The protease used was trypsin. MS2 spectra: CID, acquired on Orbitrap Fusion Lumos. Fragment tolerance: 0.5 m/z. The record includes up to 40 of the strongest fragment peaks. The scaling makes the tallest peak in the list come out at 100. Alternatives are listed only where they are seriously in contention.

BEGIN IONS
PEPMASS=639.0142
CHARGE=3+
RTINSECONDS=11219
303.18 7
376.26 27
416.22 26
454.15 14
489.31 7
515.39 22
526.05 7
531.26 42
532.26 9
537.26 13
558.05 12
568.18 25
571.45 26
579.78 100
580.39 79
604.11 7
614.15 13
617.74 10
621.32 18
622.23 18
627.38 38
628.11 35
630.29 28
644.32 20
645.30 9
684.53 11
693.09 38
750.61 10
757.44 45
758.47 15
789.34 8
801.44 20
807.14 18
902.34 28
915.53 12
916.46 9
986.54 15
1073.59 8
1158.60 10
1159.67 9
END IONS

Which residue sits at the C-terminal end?
Arginine, symbol R.

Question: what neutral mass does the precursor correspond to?
The expression (m/z − 1.00728) × 3 evaluates to 1914.021 Da.

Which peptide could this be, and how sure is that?
(+229.16)-ELDTLNNEIIDLQR, probability 99%

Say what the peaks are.
303.18: y2, 416.22: y3, 515.39: b7(2+), 531.26: y4, 532.26: y4 M+1, 558.05: y9(2+), 579.78: b8(2+), 614.15: y10(2+), 627.38: b9-18(2+), 644.32: y5, 645.30: y5 M+1, 693.09: b10(2+), 750.61: b11(2+), 757.44: y6, 758.47: y6 M+1, 801.44: b5, 807.14: b12(2+), 915.53: b6, 916.46: b6 M+1, 1158.60: b8, 1159.67: b8 M+1